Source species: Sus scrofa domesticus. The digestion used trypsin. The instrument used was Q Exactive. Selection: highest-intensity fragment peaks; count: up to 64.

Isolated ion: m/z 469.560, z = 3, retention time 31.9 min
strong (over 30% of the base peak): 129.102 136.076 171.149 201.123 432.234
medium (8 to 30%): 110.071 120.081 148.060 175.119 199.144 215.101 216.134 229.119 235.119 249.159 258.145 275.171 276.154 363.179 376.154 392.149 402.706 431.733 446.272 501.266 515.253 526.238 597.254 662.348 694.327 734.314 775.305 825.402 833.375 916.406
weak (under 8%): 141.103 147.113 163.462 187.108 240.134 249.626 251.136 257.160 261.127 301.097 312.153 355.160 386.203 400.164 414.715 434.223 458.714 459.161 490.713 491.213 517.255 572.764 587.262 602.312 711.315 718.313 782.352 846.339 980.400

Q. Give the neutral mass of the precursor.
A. 1405.658 Da, i.e. (m/z − 1.00728) × 3.

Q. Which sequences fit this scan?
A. VVDLM[Oxidation]VHM[Dioxidation]ASKE (0.90)

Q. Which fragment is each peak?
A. 110.071 [imm. H]; 148.060 [y1]; 171.149 [a2]; 199.144 [b2]; 258.145 [y2-H2O]; 276.154 [y2]; 376.154 [int. DLM[Oxidation]]; 400.164 [int. VHM[Dioxidation]]; 434.223 [y4]; 458.714 [y8-CH4SO^2]; 490.713 [y8^2]; 597.254 [y5]; 734.314 [y6]; 833.375 [y7]; 980.400 [y8]

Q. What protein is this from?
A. Glyceraldehyde-3-phosphate dehydrogenase (GAPDH, P00355), residues 322 to 333; it is shared, with other genes numbering 2.